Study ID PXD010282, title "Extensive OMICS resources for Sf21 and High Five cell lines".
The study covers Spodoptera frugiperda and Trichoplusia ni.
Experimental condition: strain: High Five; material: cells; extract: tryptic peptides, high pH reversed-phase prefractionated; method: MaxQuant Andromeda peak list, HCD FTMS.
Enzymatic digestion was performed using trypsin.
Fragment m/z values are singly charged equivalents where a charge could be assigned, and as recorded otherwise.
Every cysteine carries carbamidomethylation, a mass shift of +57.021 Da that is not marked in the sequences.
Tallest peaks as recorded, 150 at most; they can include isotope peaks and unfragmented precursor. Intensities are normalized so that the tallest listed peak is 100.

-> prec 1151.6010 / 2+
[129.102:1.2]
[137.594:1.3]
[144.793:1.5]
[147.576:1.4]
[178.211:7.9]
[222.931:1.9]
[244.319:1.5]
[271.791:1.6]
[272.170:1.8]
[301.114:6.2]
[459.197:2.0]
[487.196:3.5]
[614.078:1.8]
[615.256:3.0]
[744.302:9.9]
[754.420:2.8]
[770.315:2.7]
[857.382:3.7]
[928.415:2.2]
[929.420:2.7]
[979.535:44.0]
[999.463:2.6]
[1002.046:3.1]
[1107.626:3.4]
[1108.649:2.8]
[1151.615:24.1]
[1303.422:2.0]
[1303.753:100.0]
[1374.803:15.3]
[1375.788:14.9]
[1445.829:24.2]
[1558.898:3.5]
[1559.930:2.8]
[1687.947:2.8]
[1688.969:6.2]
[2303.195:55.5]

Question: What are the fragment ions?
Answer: {"272.170": "y2", "754.420": "y8", "979.535": "y10", "1107.626": "y11", "1303.753": "y13", "1374.803": "y14", "1445.829": "y15", "1558.898": "y16", "1687.947": "y17", "301.114": "b3", "487.196": "b4", "615.256": "b5", "744.302": "b6", "857.382": "b7", "928.415": "b8", "999.463": "b9", "459.197": "a4"}

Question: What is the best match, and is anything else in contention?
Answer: ANDWQELAAPVKPQPAAAATPR (99%)

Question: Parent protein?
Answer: Uncharacterized protein LOC113504329 (LOC113504329, A0A7E5WNR9, Trichoplusia ni), residues 1053 to 1074.

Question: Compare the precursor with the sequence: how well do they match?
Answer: The m/z calculates to 1151.6006, so the error is +0.4 ppm.